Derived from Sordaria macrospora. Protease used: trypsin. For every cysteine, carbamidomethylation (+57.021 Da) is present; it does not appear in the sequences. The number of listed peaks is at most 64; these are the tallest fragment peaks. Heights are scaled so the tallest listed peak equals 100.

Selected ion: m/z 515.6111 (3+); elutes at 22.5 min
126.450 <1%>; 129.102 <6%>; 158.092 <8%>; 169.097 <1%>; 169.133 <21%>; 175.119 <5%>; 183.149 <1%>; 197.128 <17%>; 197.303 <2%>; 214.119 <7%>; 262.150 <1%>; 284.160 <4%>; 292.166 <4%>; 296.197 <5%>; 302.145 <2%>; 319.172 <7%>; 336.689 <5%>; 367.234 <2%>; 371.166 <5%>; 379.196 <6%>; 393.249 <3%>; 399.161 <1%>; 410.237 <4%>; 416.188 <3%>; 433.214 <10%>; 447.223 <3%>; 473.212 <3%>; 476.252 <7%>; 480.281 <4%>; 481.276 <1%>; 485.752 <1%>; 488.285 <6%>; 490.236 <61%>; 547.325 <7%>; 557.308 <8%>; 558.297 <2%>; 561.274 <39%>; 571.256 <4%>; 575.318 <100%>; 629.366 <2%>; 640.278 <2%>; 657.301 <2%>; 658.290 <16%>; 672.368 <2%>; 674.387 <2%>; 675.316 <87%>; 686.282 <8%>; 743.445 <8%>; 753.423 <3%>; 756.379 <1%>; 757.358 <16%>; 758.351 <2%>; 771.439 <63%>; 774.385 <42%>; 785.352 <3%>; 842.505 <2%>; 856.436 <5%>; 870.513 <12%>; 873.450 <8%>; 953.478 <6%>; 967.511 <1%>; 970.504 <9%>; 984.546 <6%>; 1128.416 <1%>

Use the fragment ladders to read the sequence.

The precursor m/z of 515.6111 at charge 3+ translates to a neutral mass of 1543.811 Da.

y series read C-terminus first; origin at water plus a proton (19.018):
y1 175.119: +156.101 = R
y2 262.150: +87.031 = S
y3 319.172: +57.022 = G
y4 433.214: +114.042 = N
y5 490.236: +57.022 = G
y6 561.274: +71.038 = A
y7 675.316: +114.042 = N
y8 774.385: +99.069 = V
y9 873.450: +99.065 = V
y10 970.504: +97.054 = P
What is left from the last y ion to MH+: 574.31 = a stretch of undetermined residues

Take a proton (1.007) as the start and read the b series from the N-terminus:
b2 292.166: +291.159 = possibly K + Y (order not shown)
b3 379.196: +87.030 = S
b4 476.252: +97.056 = P
b5 575.318: +99.066 = V
b6 672.368: +97.050 = P
b7 771.439: +99.071 = V
b8 870.513: +99.074 = V
b9 984.546: +114.033 = N

So far the sequence reads [gap 291.159]SPVPVVNAGNGSR, with masses in place of the unread parts.

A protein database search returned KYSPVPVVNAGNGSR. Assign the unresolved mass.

KY accounts for the 291.159 gap (calc. 291.158).
The whole peptide comes to 1543.811 Da, against 1543.811 measured.

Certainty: 99%
Assigned peaks: y1+ at 175.119, y2+ at 262.150, y3+ at 319.172, y4+ at 433.214, y5+ at 490.236, y6+ at 561.274, y7+ at 675.316, y8+ at 774.385, y9+ at 873.450, y10+ at 970.504, y10++ at 485.752, b2+ at 292.166, b3+ at 379.196, b4+ at 476.252, b5+ at 575.318, b6+ at 672.368, b6++ at 336.689, b7+ at 771.439, b8+ at 870.513, b9+ at 984.546, y1-NH3+ at 158.092, y3-NH3+ at 302.145, y4-NH3+ at 416.188, y5-NH3+ at 473.212, y7-H2O+ at 657.301, y7-NH3+ at 658.290, y8-H2O+ at 756.379, y8-NH3+ at 757.358, y10-NH3+ at 953.478, b5-H2O+ at 557.308, b7-H2O+ at 753.423, a5+ at 547.325, a7+ at 743.445, int(PV-CO) at 169.133, int(PV) at 197.128, int(VN) at 214.119, int(SPV) at 284.160, int(VPV) at 296.197, int(PVPV) at 393.249, int(PVVN) at 410.237, int(YSPV) at 447.223, int(PVVNA) at 481.276